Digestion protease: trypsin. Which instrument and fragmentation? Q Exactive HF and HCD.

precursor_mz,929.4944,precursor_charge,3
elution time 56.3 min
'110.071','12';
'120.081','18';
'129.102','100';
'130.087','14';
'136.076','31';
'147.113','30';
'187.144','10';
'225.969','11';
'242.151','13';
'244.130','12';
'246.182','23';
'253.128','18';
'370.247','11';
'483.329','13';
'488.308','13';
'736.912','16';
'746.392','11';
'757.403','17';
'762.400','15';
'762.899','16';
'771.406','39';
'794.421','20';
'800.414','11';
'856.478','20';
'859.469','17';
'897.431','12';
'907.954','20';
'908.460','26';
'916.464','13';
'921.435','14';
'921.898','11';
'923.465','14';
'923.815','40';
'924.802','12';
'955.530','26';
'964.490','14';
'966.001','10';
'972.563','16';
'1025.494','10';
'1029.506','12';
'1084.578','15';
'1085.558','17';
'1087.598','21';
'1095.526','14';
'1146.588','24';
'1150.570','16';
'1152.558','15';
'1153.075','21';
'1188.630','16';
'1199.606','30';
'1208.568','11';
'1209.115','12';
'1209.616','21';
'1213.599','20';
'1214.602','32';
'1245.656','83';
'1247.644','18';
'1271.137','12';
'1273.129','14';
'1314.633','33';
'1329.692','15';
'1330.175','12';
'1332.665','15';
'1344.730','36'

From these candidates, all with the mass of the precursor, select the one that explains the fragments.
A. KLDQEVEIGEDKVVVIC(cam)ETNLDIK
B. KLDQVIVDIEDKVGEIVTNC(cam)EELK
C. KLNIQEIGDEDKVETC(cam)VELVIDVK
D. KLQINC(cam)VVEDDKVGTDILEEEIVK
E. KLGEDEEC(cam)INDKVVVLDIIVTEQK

Final answer: D, KLQINC(cam)VVEDDKVGTDILEEEIVK. The b and y ion matches total 5 for A, 4 for B, 6 for C, 33 for D and 3 for E.

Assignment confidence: probable
Peaks accounted for: {"y1": 147.113, "y2": 246.182, "y4": 488.308, "y6": 746.392, "y7": 859.469, "y8": 972.563, "y9": 1087.598, "y10": 1188.630, "y11": 1245.656, "y12": 1344.730, "y13(2+)": 736.912, "y14(2+)": 794.421, "y16(2+)": 916.464, "y17(2+)": 966.001, "y19(2+)": 1095.526, "y20(2+)": 1152.558, "y21(2+)": 1209.115, "y22(2+)": 1273.129, "y23(2+)": 1329.692, "b3": 370.247, "b4": 483.329, "b6": 757.403, "b7": 856.478, "b8": 955.530, "b9": 1084.578, "b10": 1199.606, "b11": 1314.633, "b13(2+)": 771.406, "b16(2+)": 907.954, "b17(2+)": 964.490, "b19(2+)": 1085.558, "b21(2+)": 1214.602, "b22(2+)": 1271.137, "y1-H2O": 129.102, "y1-NH3": 130.087, "b13-H2O(2+)": 762.400, "b13-NH3(2+)": 762.899, "precursor-NH3(3+)": 923.815, "internal LQ": 242.151, "internal DK": 244.130, "b16(2+) isotope": 908.460, "y21(2+) isotope": 1209.616}